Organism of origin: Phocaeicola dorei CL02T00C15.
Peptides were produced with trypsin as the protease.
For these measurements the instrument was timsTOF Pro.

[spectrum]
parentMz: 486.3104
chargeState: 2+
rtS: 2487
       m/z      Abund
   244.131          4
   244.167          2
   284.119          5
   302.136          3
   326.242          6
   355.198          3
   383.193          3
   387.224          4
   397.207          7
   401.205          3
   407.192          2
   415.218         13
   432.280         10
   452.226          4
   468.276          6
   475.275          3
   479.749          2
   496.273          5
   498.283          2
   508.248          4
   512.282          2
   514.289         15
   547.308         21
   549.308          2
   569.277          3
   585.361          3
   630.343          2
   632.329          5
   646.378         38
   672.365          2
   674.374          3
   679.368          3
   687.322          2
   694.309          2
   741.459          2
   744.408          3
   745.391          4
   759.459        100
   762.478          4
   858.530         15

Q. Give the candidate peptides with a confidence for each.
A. LVLVDSVVK (99%)

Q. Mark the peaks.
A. 302.136 int(VDS), 326.242 b3, 401.205 int(VDSV), 415.218 int(LVDS), 432.280 y4, 547.308 y5, 646.378 y6, 741.459 y7-H2O, 759.459 y7, 858.530 y8

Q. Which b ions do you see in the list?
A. b3.

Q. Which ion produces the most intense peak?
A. Ion y7 is the peak at m/z 759.459: the last 7 residues (LVDSVVK), charge 1+.

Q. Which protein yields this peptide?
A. Galactokinase (galK, A0A5C6KQR1), residues 205 to 213.